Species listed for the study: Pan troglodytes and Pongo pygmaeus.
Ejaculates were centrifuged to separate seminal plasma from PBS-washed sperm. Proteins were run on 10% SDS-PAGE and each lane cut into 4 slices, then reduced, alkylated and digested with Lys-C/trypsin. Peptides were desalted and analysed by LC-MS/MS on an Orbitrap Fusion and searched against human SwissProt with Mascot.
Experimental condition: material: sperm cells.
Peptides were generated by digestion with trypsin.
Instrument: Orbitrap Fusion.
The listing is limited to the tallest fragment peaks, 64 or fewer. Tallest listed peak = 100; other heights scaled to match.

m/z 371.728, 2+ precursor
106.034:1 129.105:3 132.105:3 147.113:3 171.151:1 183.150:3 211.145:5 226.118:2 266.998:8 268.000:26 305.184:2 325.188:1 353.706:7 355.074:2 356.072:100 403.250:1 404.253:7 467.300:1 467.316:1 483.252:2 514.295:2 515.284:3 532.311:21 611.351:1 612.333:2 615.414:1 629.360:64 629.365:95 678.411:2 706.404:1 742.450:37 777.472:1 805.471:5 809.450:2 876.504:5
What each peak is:
147.113 y1+
305.184 y3+
404.253 y4+
532.311 y5+
629.360 y6+
211.145 b2+
514.295 y5-H2O+
515.284 y5-NH3+
611.351 y6-H2O+
612.333 y6-NH3+
183.150 a2+
742.450 p+
325.188 internal PQV
Shortlist:
  LPQVSAK	99%
PTMs: none | Molecular formula: C33H59N9O10 | Precursor neutral mass: 741.441 Da | Residues the ladder does not order: S5-A6